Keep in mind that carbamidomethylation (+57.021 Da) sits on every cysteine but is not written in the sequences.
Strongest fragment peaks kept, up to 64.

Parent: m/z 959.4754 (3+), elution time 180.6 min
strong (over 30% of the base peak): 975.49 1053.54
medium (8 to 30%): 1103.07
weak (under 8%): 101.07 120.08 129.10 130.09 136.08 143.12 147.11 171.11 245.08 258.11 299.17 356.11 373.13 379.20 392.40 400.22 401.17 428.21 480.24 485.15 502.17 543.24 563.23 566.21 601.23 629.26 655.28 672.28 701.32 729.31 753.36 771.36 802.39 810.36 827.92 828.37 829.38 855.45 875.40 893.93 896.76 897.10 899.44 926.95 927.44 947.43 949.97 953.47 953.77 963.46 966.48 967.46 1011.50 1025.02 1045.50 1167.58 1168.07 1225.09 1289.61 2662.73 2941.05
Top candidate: AVQEDEVGVPGSNSADLLRWTTATTMK
Confidence in the match: 90%
Other contenders: none
Formula: C122H198N34O44S
Precursor error: +0.8 ppm
Cleavages seen: 12 of 26
Protein's organism: Homo sapiens
Measured neutral mass: 2875.404 Da
Peaks accounted for: [(101.07, "Imm-Q"), (129.10, "y1-H2O"), (130.09, "y1-NH3"), (143.12, "a2"), (147.11, "y1"), (171.11, "b2"), (245.08, "int. ED"), (258.11, "int. QE"), (299.17, "b3"), (373.13, "int. QED"), (379.20, "y3"), (401.17, "int. DEVG"), (428.21, "b4"), (480.24, "y4"), (502.17, "int. QEDE"), (543.24, "b5"), (672.28, "b6"), (771.36, "b7"), (810.36, "b8-H2O"), (828.37, "b8"), (899.44, "a9"), (926.95, "y17++"), (927.44, "b9"), (953.47, "prec-H2O+++"), (966.48, "y18-H2O++"), (975.49, "y18++"), (1025.02, "y19++"), (1053.54, "y20++"), (1103.07, "y21++"), (1167.58, "y22++"), (1225.09, "y23++"), (1289.61, "y24++")]

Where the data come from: The sample derives from Homo sapiens. Sample conditions: material: colorectal tissue, microdissected cells (FFPE); clinical group: cancer. The peptides come from proteins digested with trypsin. MS2 fragmentation method: HCD.